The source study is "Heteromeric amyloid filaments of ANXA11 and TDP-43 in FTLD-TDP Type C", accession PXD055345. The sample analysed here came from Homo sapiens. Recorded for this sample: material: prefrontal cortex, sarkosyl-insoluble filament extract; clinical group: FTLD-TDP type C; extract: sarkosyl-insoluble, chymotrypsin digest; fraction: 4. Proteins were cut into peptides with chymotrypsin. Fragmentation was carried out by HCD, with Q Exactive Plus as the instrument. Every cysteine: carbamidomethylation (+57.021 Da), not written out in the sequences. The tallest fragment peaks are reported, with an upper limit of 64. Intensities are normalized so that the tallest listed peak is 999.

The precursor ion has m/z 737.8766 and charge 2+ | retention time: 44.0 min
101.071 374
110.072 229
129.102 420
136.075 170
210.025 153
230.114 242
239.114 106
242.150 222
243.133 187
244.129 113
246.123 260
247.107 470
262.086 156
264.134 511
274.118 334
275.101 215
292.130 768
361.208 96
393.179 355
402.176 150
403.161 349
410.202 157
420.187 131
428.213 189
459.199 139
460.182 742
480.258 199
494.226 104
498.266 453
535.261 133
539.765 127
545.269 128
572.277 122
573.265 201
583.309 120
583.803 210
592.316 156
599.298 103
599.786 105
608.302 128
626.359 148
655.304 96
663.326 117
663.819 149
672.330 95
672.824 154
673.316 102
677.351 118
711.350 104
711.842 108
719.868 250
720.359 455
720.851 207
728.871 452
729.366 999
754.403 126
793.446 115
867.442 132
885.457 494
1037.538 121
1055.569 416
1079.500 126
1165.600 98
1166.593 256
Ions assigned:
  361.208 y3
  498.266 y4
  626.359 y5
  885.457 y7
  1055.569 y9
  592.316 y10^2+
  292.130 b2
  420.187 b3
  608.302 b10^2+
  672.330 b11^2+
  242.150 y2-H2O
  243.133 y2-NH3
  480.258 y4-H2O
  867.442 y7-H2O
  1165.600 y10-H2O
  1166.593 y10-NH3
  583.309 y10-H2O^2+
  583.803 y10-NH3^2+
  274.118 b2-H2O
  275.101 b2-NH3
  402.176 b3-H2O
  403.161 b3-NH3
  459.199 b4-H2O
  460.182 b4-NH3
  572.277 b5-H2O
  573.265 b5-NH3
  599.298 b10-H2O^2+
  599.786 b10-NH3^2+
  663.326 b11-H2O^2+
  663.819 b11-NH3^2+
  101.071 a1
  264.134 a2
  728.871 p-H2O^2+
  729.366 p-NH3^2+
  230.114 int TQ
  239.114 int HT
  110.072 immonium H
  136.075 immonium Y
Peptide: QYQGIMQKHTQL
Estimated probability: 99%
Other contenders: -
Formula: C64H103N19O19S
Calculated mass: 1473.7398 Da
Intensity explained: 68%
Cleavages seen: 8 of 11
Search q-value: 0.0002
Source protein: YLP motif-containing protein 1 (YLPM1, P49750)